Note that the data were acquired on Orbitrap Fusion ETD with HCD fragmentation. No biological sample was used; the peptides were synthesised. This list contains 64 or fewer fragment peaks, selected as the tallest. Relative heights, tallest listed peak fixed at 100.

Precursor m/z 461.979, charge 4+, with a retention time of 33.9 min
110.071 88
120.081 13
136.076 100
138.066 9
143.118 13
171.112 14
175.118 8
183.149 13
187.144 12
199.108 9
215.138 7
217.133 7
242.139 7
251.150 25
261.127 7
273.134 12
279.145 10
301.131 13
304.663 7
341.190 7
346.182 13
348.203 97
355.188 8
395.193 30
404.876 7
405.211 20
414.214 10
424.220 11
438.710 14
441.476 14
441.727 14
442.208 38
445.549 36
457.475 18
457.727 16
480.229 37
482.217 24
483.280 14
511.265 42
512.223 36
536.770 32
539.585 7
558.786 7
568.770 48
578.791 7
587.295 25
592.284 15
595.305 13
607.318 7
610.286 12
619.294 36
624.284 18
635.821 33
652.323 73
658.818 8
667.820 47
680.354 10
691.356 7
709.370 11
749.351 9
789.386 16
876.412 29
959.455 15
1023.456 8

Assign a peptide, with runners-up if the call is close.
PLHYPTIM[+15.9949]SHGLC[+57.0215]FR [0.99]

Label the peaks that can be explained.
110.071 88 H immonium
120.081 13 F immonium
136.076 100 Y immonium
138.066 9 none
143.118 13 internal GL-CO
171.112 14 internal GL
175.118 8 y1
183.149 13 a2
187.144 12 internal TI-CO
199.108 9 internal PT
215.138 7 internal TI
217.133 7 none
242.139 7 none
251.150 25 internal LH
261.127 7 internal YP
273.134 12 internal HY-CO
279.145 10 none
301.131 13 internal HY
304.663 7 b5^2
341.190 7 none
346.182 13 b6-H2O^2
348.203 97 b3
355.188 8 b6^2
395.193 30 y6^2
404.876 7 none
405.211 20 none
414.214 10 internal LHY
424.220 11 none
438.710 14 y7^2
441.476 14 none
441.727 14 none
442.208 38 none
445.549 36 y11^3
457.475 18 parent-H2O^4
457.727 16 parent-H2O^4 13C
480.229 37 y8-CH4SO^2
482.217 24 y3
483.280 14 none
511.265 42 b4
512.223 36 y8^2
536.770 32 y9-CH4SO^2
539.585 7 none
558.786 7 none
568.770 48 y9^2
578.791 7 none
587.295 25 y10-CH4SO^2
592.284 15 none
595.305 13 y4
607.318 7 none
610.286 12 y10-H2O^2
619.294 36 y10^2
624.284 18 none
635.821 33 y11-CH4SO^2
652.323 73 y5
658.818 8 y11-H2O^2
667.820 47 y11^2
680.354 10 none
691.356 7 b6-H2O
709.370 11 b6
749.351 9 y12^2
789.386 16 y6
876.412 29 y7
959.455 15 y8-CH4SO
1023.456 8 y8

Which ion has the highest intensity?
Ion Y immonium is the peak at m/z 136.076: the immonium ion of tyrosine.

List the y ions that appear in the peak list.
y1, y3, y4, y5, y6, y7, y8, y9, y10, y11 and y12.